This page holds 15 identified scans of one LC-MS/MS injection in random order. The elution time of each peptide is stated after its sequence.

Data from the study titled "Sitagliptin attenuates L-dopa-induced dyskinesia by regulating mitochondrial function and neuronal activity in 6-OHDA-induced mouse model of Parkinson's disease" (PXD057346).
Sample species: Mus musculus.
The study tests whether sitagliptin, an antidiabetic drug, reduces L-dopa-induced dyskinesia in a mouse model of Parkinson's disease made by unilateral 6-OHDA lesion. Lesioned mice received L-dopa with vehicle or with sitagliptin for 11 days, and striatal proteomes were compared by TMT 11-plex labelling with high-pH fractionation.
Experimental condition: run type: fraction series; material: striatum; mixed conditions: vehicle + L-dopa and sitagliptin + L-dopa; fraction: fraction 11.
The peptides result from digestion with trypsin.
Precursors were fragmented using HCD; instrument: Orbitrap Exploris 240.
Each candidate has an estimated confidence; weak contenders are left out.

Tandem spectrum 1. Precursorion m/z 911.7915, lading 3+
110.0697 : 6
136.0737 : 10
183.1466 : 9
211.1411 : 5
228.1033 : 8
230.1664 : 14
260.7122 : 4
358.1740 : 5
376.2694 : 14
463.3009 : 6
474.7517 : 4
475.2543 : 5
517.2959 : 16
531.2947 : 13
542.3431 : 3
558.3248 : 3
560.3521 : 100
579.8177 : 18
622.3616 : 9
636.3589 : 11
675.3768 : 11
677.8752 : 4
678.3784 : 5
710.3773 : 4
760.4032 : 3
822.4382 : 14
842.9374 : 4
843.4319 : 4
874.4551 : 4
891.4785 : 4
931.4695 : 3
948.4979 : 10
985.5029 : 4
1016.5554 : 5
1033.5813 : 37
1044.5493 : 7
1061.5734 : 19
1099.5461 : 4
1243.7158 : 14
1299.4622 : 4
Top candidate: [TMT6plex]-YREVNGLPIM[Oxidation]ESNYFDPSK[TMT6plex]
Assignment confidence: secure, 99%
Peak annotations: 136.0737 is Imm-Y, 183.1466 is int(LP-CO), 211.1411 is int(LP), 230.1664 is tag ion, 358.1740 is int(PIM[Oxidation]), 376.2694 is y1, 463.3009 is y2, 474.7517 is b6 2+, 531.2947 is b7 2+, 542.3431 is y3-H2O, 560.3521 is y3, 579.8177 is b8 2+, 636.3589 is b9 2+, 675.3768 is y4, 760.4032 is b4-NH3, 822.4382 is y5, 874.4551 is b5-NH3, 891.4785 is b5, 931.4695 is b6-NH3, 948.4979 is b6, 985.5029 is y6, 1033.5813 is a7, 1044.5493 is b7-NH3, 1061.5734 is b7, 1099.5461 is y7
RT (min): 71.3

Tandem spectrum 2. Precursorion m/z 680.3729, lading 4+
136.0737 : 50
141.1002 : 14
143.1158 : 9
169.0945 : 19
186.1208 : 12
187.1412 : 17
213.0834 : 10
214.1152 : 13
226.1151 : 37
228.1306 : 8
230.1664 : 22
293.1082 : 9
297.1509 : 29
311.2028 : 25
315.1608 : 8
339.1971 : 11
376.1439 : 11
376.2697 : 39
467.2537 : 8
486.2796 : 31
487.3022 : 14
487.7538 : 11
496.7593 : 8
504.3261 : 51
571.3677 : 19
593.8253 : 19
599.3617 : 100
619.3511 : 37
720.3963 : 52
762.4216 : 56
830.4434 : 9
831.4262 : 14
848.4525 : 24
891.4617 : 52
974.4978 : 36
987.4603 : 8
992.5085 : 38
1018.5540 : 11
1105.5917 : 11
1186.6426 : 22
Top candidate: [TMT6plex]-AQGLYETINVTIPAGIQTDQK[TMT6plex]
Assignment confidence: secure, 99%
Peak annotations: 136.0737 is Imm-Y, 141.1002 is int(PA-CO), 169.0945 is int(PA), 186.1208 is int(NV-CO), 214.1152 is int(NV), 226.1151 is int(PAG), 228.1306 is int(IN), 230.1664 is tag ion, 293.1082 is int(YE), 297.1509 is int(NVT-H2O), 315.1608 is int(NVT), 339.1971 is int(IPAG), 376.2697 is y1, 467.2537 is int(PAGIQ), 486.2796 is b3, 487.3022 is y2-NH3, 504.3261 is y2, 571.3677 is a4, 593.8253 is y9 2+, 599.3617 is b4, 619.3511 is y3, 720.3963 is y4, 762.4216 is b5, 830.4434 is y5-H2O, 831.4262 is y5-NH3, 848.4525 is y5, 891.4617 is b6, 974.4978 is b7-H2O, 992.5085 is b7, 1018.5540 is y7, 1105.5917 is b8, 1186.6426 is y9
RT (min): 93.6

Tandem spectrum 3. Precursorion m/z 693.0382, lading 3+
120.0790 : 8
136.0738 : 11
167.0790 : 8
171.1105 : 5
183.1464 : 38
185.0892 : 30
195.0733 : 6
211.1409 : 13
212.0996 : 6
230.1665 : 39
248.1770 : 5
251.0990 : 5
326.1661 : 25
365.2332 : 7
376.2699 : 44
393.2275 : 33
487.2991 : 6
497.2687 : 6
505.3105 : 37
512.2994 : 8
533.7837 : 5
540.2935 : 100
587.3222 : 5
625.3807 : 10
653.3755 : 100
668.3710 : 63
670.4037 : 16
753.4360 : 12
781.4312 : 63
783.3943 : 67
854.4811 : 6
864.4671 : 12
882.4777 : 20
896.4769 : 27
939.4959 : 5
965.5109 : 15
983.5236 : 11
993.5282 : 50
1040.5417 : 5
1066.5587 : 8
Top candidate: [TMT6plex]-YFLQTTTPLDYEK[TMT6plex]
Assignment confidence: secure, 99%
Peak annotations: 120.0790 is Imm-F, 136.0738 is Imm-Y, 183.1464 is int(PL-CO), 211.1409 is int(PL), 230.1665 is tag ion, 326.1661 is int(PLD), 365.2332 is a1, 376.2699 is y1, 393.2275 is b1, 487.2991 is y2-H2O, 497.2687 is y6 2+, 505.3105 is y2, 512.2994 is a2, 540.2935 is b2, 625.3807 is a3, 653.3755 is b3, 668.3710 is y3, 753.4360 is a4, 781.4312 is b4, 783.3943 is y4, 854.4811 is a5, 864.4671 is b5-H2O, 882.4777 is b5, 896.4769 is y5, 965.5109 is b6-H2O, 983.5236 is b6, 993.5282 is y6, 1066.5587 is b7-H2O
RT (min): 87.2

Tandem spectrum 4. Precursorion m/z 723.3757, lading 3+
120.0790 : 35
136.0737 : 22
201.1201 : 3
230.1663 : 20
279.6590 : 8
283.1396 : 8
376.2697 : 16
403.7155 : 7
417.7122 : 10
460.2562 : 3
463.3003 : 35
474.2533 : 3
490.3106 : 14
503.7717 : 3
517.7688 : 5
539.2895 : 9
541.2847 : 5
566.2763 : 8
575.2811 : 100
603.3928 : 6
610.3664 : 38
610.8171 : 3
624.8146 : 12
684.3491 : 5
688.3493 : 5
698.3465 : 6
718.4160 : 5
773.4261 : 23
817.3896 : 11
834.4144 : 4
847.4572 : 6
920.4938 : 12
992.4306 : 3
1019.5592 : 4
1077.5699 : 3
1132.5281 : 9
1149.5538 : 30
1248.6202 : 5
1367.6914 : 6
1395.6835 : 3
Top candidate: [TMT6plex]-GRDFELSDVFYFSK[TMT6plex]
Assignment confidence: secure, 99%
Peak annotations: 120.0790 is Imm-F, 136.0737 is Imm-Y, 201.1201 is int(LS), 230.1663 is tag ion, 279.6590 is b3 2+, 376.2697 is y1, 417.7122 is b5 2+, 463.3003 is y2, 474.2533 is b6 2+, 517.7688 is b7 2+, 541.2847 is b3-NH3, 566.2763 is b8-H2O 2+, 575.2811 is b8 2+, 610.3664 is y3, 624.8146 is b9 2+, 688.3493 is b4-NH3, 698.3465 is b10 2+, 773.4261 is y4, 817.3896 is b5-NH3, 834.4144 is b5, 920.4938 is y5, 1019.5592 is y6, 1132.5281 is b8-NH3, 1149.5538 is b8, 1248.6202 is b9, 1367.6914 is a10, 1395.6835 is b10
RT (min): 91.7

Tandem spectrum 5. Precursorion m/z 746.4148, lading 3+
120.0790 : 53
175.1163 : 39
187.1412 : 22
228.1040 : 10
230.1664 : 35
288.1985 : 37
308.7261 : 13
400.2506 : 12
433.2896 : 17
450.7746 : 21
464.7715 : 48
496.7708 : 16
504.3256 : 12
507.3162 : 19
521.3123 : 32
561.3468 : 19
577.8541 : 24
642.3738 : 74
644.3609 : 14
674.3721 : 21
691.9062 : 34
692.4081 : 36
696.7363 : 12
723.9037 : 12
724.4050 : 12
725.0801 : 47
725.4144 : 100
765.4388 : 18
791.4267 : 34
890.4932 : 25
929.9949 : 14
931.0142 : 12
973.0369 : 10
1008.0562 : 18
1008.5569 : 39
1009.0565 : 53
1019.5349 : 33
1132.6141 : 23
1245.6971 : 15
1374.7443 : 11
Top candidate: [TMT6plex]-M[Oxidation]K[TMT6plex]EEIIEVFVQELR
Assignment confidence: secure, 99%
Peak annotations: 120.0790 is Imm-F, 175.1163 is y1, 230.1664 is tag ion, 288.1985 is y2, 496.7708 is b4 2+, 644.3609 is y5, 674.3721 is b7 2+, 723.9037 is b8 2+, 724.4050 is b8 2+ M+1, 725.0801 is precursor-CH4SO 3+, 725.4144 is precursor-CH4SO 3+ M+1, 791.4267 is y6, 890.4932 is y7, 931.0142 is y13 2+, 1019.5349 is y8, 1132.6141 is y9, 1245.6971 is y10, 1374.7443 is y11
RT (min): 100.8

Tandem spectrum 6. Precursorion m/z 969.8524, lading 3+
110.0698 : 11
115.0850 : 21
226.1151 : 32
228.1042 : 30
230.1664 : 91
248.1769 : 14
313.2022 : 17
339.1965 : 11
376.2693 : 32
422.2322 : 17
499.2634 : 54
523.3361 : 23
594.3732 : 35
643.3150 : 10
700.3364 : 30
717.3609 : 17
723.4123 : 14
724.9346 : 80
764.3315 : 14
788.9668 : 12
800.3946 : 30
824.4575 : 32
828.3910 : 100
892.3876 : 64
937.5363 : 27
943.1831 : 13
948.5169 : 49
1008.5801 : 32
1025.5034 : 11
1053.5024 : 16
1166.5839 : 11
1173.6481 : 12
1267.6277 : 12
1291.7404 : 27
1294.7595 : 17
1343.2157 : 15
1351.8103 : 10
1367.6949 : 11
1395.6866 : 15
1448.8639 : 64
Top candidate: [TMT6plex]-M[Oxidation]ADSGGQPQLTQPGK[TMT6plex]LTEAFK[TMT6plex]
Assignment confidence: secure, 99%
Peak annotations: 230.1664 is tag ion, 339.1965 is int(PQL), 376.2693 is y1, 499.2634 is b3-CH4SO, 523.3361 is y2, 594.3732 is y3, 643.3150 is b5-CH4SO, 700.3364 is b6-CH4SO, 723.4123 is y4, 724.9346 is y9 2+, 764.3315 is b6, 788.9668 is y10 2+, 824.4575 is y5, 828.3910 is b7-CH4SO, 892.3876 is b7, 937.5363 is y6, 948.5169 is precursor-CH4SO 3+, 1008.5801 is y14 2+, 1053.5024 is b9-CH4SO, 1166.5839 is b10-CH4SO, 1267.6277 is b11-CH4SO, 1351.8103 is y8, 1395.6866 is b12-CH4SO, 1448.8639 is y9
RT (min): 70.3

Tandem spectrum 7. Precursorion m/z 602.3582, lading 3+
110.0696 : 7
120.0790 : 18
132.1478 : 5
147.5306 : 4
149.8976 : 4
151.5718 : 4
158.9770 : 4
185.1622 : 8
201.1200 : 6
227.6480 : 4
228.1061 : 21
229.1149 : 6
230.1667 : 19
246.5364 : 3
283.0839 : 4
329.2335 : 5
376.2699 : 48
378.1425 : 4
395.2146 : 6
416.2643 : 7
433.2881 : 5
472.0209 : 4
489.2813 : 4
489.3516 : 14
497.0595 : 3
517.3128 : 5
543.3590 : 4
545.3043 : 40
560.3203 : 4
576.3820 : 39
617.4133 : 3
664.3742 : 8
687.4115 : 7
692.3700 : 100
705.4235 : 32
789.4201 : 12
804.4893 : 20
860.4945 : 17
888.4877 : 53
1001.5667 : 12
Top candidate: [TMT6plex]-VSEFPVIVESLK[TMT6plex]
Assignment confidence: secure, 99%
Peak annotations: 120.0790 is Imm-F, 201.1200 is int(SL), 229.1149 is int(VE), 230.1667 is tag ion, 329.2335 is b1, 376.2699 is y1, 416.2643 is b2, 489.3516 is y2, 517.3128 is a3, 545.3043 is b3, 576.3820 is y3, 664.3742 is a4, 687.4115 is y4-H2O, 692.3700 is b4, 705.4235 is y4, 789.4201 is b5, 804.4893 is y5, 860.4945 is a6, 888.4877 is b6, 1001.5667 is b7
RT (min): 100.1

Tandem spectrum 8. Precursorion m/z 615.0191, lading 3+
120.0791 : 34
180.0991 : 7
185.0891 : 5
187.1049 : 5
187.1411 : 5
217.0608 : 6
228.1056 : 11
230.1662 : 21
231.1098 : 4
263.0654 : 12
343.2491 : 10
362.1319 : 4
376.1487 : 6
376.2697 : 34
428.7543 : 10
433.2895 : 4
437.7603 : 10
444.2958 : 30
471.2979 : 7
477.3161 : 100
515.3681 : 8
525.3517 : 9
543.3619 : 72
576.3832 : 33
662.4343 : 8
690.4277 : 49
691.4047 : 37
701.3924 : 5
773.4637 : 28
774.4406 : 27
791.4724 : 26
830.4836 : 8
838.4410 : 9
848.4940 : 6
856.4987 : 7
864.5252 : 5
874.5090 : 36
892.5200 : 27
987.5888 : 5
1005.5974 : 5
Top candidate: [TMT6plex]-LTVFTTLM[Oxidation]DVTK[TMT6plex]
Assignment confidence: secure, 99%
Peak annotations: 120.0791 is Imm-F, 230.1662 is tag ion, 263.0654 is int(M[Oxidation]D), 343.2491 is b1, 362.1319 is int(M[Oxidation]DV), 376.1487 is int(LM[Oxidation]D), 376.2697 is y1, 444.2958 is b2, 477.3161 is y2, 515.3681 is a3, 525.3517 is b3-H2O, 543.3619 is b3, 576.3832 is y3, 662.4343 is a4, 690.4277 is b4, 691.4047 is y4, 773.4637 is b5-H2O, 774.4406 is y5-CH4SO, 791.4724 is b5, 838.4410 is y5, 864.5252 is a6, 874.5090 is b6-H2O, 892.5200 is b6, 987.5888 is b7-H2O, 1005.5974 is b7
RT (min): 98.2

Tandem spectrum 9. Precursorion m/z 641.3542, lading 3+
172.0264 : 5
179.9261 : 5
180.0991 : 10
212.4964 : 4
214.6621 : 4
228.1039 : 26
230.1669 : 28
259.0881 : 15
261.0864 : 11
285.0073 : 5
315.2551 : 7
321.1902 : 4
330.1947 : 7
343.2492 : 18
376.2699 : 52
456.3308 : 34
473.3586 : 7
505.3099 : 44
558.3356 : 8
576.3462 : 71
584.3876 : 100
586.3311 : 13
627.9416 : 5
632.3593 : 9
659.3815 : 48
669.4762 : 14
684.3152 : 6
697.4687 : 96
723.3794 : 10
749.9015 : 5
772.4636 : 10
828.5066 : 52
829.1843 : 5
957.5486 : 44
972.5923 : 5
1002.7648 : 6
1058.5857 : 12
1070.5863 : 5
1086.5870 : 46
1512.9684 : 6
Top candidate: [TMT6plex]-LIQLMEEIM[Oxidation]AEK[TMT6plex]
Assignment confidence: secure, 99%
Peak annotations: 230.1669 is tag ion, 259.0881 is int(EE), 261.0864 is int(ME), 315.2551 is a1, 343.2492 is b1, 376.2699 is y1, 456.3308 is b2, 505.3099 is y2, 558.3356 is y3-H2O, 576.3462 is y3, 584.3876 is b3, 659.3815 is y4-CH4SO, 669.4762 is a4, 697.4687 is b4, 723.3794 is y4, 772.4636 is y5-CH4SO, 828.5066 is b5, 957.5486 is b6, 1086.5870 is b7
RT (min): 112.8

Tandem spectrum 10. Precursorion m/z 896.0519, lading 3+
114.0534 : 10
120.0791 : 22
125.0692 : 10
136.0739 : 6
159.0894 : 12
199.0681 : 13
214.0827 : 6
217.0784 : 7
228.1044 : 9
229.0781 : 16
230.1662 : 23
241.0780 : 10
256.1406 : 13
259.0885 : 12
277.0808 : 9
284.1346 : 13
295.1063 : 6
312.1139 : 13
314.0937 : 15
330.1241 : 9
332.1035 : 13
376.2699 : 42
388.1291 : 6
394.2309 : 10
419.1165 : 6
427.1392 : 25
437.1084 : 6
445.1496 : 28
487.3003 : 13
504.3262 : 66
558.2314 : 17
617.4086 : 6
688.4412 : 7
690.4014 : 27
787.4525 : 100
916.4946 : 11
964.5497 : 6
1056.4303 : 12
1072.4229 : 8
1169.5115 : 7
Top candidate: [Acetyl]-ADTDLFM[Oxidation]EC[Carbamidomethyl]EEEELEPWQK[TMT6plex]
Assignment confidence: secure, 99%
Peak annotations: 114.0534 is b1, 120.0791 is Imm-F, 159.0894 is Imm-W, 199.0681 is int(DT-H2O), 217.0784 is int(DT), 229.0781 is b2, 230.1662 is tag ion, 241.0780 is int(EE-H2O), 256.1406 is int(PW-CO), 259.0885 is int(EE), 277.0808 is int(M[Oxidation]E), 284.1346 is int(PW), 295.1063 is int(FM[Oxidation]), 312.1139 is b3-H2O, 314.0937 is int(DTD-H2O), 330.1241 is b3, 332.1035 is int(DTD), 376.2699 is y1, 388.1291 is int(EEE), 394.2309 is y4 2+, 419.1165 is int(EC[Carbamidomethyl]E), 427.1392 is b4-H2O, 437.1084 is int(M[Oxidation]EC[Carbamidomethyl]), 445.1496 is b4, 487.3003 is y2-NH3, 504.3262 is y2, 558.2314 is b5, 690.4014 is y3, 787.4525 is y4, 916.4946 is y5
RT (min): 111.7

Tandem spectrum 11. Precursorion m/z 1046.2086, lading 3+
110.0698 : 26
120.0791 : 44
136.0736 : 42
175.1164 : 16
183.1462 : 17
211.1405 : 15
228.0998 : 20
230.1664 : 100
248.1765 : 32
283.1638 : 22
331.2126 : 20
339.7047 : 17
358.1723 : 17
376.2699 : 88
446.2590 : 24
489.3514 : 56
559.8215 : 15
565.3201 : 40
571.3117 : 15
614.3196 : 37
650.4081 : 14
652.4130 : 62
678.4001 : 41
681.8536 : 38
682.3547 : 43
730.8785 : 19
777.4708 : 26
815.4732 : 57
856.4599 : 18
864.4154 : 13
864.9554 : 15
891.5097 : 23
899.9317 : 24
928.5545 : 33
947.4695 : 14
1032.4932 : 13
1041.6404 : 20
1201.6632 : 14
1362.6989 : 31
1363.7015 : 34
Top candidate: [TMT6plex]-TPHLVNLNEDPLM[Oxidation]SEC[Carbamidomethyl]LLYYIK[TMT6plex]
Assignment confidence: secure, 99%
Peak annotations: 110.0698 is Imm-H, 136.0736 is Imm-Y, 183.1462 is int(PL-CO), 211.1405 is int(PL), 230.1664 is tag ion, 283.1638 is b3 2+, 331.2126 is b1, 339.7047 is b4 2+, 358.1723 is int(PLM[Oxidation]), 376.2699 is y1, 446.2590 is b6 2+, 489.3514 is y2, 559.8215 is b8 2+, 565.3201 is b3, 650.4081 is a4, 652.4130 is y3, 678.4001 is b4, 681.8536 is b10 2+, 682.3547 is b10 2+ M+1, 777.4708 is b5, 815.4732 is y4, 891.5097 is b6, 928.5545 is y5, 1041.6404 is y6, 1201.6632 is y7, 1362.6989 is b10, 1363.7015 is b10 M+1
RT (min): 103.9

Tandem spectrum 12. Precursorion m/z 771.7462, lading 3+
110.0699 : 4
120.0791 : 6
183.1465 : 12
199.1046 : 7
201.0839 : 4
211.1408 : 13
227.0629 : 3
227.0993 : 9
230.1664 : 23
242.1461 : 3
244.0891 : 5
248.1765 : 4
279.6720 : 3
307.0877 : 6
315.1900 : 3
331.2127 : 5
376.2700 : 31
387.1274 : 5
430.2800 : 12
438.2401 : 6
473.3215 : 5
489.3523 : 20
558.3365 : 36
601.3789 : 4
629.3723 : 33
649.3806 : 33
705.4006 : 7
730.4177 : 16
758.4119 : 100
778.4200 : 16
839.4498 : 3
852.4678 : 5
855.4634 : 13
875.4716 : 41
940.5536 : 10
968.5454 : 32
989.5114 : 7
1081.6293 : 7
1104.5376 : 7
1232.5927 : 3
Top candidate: [TMT6plex]-TVQAEPLIQDNPEC[Carbamidomethyl]LK[TMT6plex]
Assignment confidence: secure, 99%
Peak annotations: 183.1465 is int(PL-CO), 199.1046 is int(EP-CO), 201.0839 is int(AE), 211.1408 is int(PL), 227.0993 is int(EP), 230.1664 is tag ion, 242.1461 is int(IQ), 244.0891 is int(QD), 331.2127 is b1, 376.2700 is y1, 387.1274 is int(PEC[Carbamidomethyl]), 430.2800 is b2, 438.2401 is y5 2+, 489.3523 is y2, 558.3365 is b3, 601.3789 is a4, 629.3723 is b4, 649.3806 is y3, 730.4177 is a5, 758.4119 is b5, 778.4200 is y4, 855.4634 is b6, 875.4716 is y5, 940.5536 is a7, 968.5454 is b7, 989.5114 is y6, 1081.6293 is b8, 1104.5376 is y7, 1232.5927 is y8
RT (min): 71.4

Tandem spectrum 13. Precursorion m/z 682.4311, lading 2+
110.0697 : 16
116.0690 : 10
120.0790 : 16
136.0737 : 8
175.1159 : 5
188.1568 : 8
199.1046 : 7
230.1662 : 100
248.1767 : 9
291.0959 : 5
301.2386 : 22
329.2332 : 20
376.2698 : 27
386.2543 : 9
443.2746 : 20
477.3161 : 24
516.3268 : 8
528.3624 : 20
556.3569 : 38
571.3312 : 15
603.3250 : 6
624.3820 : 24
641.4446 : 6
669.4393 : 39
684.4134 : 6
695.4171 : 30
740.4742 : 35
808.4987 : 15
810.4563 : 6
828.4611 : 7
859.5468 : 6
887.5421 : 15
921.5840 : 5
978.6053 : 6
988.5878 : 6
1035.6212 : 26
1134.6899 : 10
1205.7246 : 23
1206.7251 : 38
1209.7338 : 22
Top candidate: [TMT6plex]-VGGLLAFTK[TMT6plex]
Assignment confidence: secure, 99%
Peak annotations: 120.0790 is Imm-F, 230.1662 is tag ion, 301.2386 is a1, 329.2332 is b1, 376.2698 is y1, 386.2543 is b2, 443.2746 is b3, 477.3161 is y2, 528.3624 is a4, 556.3569 is b4, 624.3820 is y3, 641.4446 is a5, 669.4393 is b5, 695.4171 is y4, 740.4742 is b6, 808.4987 is y5, 859.5468 is a7, 887.5421 is b7, 921.5840 is y6, 978.6053 is y7, 988.5878 is b8, 1035.6212 is y8
RT (min): 84.1

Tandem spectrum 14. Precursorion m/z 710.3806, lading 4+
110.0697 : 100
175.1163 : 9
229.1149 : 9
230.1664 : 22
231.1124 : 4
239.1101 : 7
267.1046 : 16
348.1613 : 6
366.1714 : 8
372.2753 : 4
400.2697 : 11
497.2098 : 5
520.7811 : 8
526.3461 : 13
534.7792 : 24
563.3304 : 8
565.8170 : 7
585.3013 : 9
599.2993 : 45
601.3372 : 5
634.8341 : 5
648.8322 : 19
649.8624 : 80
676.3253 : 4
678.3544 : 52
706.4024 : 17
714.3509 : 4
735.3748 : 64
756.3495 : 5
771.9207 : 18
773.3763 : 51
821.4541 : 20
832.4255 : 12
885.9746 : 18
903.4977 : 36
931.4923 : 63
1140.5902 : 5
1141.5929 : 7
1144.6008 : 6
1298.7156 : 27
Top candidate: [TMT6plex]-GLYDGPVHEVMLPAK[TMT6plex]PGSGTQAR
Assignment confidence: secure, 99%
Peak annotations: 110.0697 is Imm-H, 175.1163 is y1, 229.1149 is int(EV), 230.1664 is tag ion, 231.1124 is int(VM), 239.1101 is int(HE-CO), 267.1046 is int(HE), 348.1613 is int(VHE-H2O), 366.1714 is int(VHE), 372.2753 is a2, 400.2697 is b2, 497.2098 is int(HEVM), 526.3461 is int(PAK[TMT6plex]), 534.7792 is b8 2+, 563.3304 is b3, 565.8170 is y9 2+, 599.2993 is b9 2+, 601.3372 is y10 2+, 648.8322 is b10 2+, 649.8624 is y11 2+, 676.3253 is y7, 678.3544 is b4, 706.4024 is y12 2+, 714.3509 is b11 2+, 735.3748 is b5, 756.3495 is y8-NH3, 771.9207 is y13 2+, 773.3763 is y8, 821.4541 is y14 2+, 832.4255 is b6, 885.9746 is y15 2+, 903.4977 is a7, 931.4923 is b7, 1298.7156 is y11
RT (min): 59.3

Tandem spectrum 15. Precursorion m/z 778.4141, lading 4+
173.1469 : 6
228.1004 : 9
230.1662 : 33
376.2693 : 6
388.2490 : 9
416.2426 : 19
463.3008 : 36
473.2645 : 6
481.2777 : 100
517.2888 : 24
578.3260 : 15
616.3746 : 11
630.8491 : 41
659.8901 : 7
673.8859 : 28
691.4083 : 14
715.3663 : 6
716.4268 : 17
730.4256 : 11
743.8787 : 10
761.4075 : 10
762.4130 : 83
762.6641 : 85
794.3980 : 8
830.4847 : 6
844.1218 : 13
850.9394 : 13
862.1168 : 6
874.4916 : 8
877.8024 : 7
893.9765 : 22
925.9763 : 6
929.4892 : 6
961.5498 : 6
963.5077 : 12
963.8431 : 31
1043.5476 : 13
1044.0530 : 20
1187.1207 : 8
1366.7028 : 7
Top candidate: [TMT6plex]-WTPFIK[TMT6plex]DIM[Oxidation]EDAIDNRLDSK[TMT6plex]
Assignment confidence: secure, 99%
Peak annotations: 230.1662 is tag ion, 376.2693 is y1, 388.2490 is a1, 416.2426 is b1, 463.3008 is y2, 481.2777 is y6 2+, 517.2888 is b2, 578.3260 is y3, 616.3746 is b6 2+, 630.8491 is y9 2+, 673.8859 is b7 2+, 691.4083 is y4, 730.4256 is b8 2+, 743.8787 is y11-H2O 2+, 761.4075 is b4, 762.4130 is precursor-CH4SO 4+, 762.6641 is precursor-CH4SO 4+ M+1, 830.4847 is y5-NH3, 874.4916 is b5, 925.9763 is b11 2+, 961.5498 is y6
RT (min): 89.6